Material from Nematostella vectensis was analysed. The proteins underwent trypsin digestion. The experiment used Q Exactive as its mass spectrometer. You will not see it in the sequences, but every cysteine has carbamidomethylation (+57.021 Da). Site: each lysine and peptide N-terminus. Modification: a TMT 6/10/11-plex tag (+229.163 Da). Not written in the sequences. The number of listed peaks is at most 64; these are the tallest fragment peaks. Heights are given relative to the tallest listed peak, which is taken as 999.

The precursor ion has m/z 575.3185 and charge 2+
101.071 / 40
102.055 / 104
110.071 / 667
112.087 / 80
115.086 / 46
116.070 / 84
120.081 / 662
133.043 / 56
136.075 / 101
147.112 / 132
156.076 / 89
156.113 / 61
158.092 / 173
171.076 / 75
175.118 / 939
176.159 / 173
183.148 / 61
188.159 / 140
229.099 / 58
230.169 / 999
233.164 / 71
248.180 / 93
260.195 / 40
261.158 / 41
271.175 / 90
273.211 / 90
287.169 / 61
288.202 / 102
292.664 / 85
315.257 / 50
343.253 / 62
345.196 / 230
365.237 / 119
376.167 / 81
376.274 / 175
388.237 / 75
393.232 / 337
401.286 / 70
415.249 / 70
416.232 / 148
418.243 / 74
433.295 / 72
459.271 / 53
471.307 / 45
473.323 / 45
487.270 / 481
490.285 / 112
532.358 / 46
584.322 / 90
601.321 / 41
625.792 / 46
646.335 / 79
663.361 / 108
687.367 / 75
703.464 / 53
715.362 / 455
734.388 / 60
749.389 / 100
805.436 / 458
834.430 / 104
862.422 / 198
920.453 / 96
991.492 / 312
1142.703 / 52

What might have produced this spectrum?
1. DAAPMFLR (confidence 0.99)

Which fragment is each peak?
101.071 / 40 none
102.055 / 104 none
110.071 / 667 none
112.087 / 80 imm(R-NH3)
115.086 / 46 none
116.070 / 84 none
120.081 / 662 imm(F)
133.043 / 56 none
136.075 / 101 none
147.112 / 132 none
156.076 / 89 none
156.113 / 61 none
158.092 / 173 y1-NH3
171.076 / 75 none
175.118 / 939 y1
176.159 / 173 none
183.148 / 61 none
188.159 / 140 none
229.099 / 58 internal-PM
230.169 / 999 cleaved tag
233.164 / 71 internal-FL-CO
248.180 / 93 none
260.195 / 40 none
261.158 / 41 internal-FL
271.175 / 90 y2-NH3
273.211 / 90 none
287.169 / 61 none
288.202 / 102 y2
292.664 / 85 none
315.257 / 50 none
343.253 / 62 none
345.196 / 230 b1
365.237 / 119 none
376.167 / 81 internal-PMF
376.274 / 175 none
388.237 / 75 a2
393.232 / 337 none
401.286 / 70 none
415.249 / 70 none
416.232 / 148 b2
418.243 / 74 y3-NH3
433.295 / 72 none
459.271 / 53 a3
471.307 / 45 none
473.323 / 45 none
487.270 / 481 b3
490.285 / 112 none
532.358 / 46 none
584.322 / 90 b4
601.321 / 41 none
625.792 / 46 none
646.335 / 79 y5-NH3
663.361 / 108 y5
687.367 / 75 a5
703.464 / 53 none
715.362 / 455 b5
734.388 / 60 none
749.389 / 100 none
805.436 / 458 y7
834.430 / 104 a6
862.422 / 198 b6
920.453 / 96 none
991.492 / 312 none
1142.703 / 52 none

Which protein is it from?
EF-hand domain-containing family member C2 (NEMVEDRAFT_v1g193638, A7SUE4), residues 273 to 280.

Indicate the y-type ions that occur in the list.
y1, y2, y5 and y7.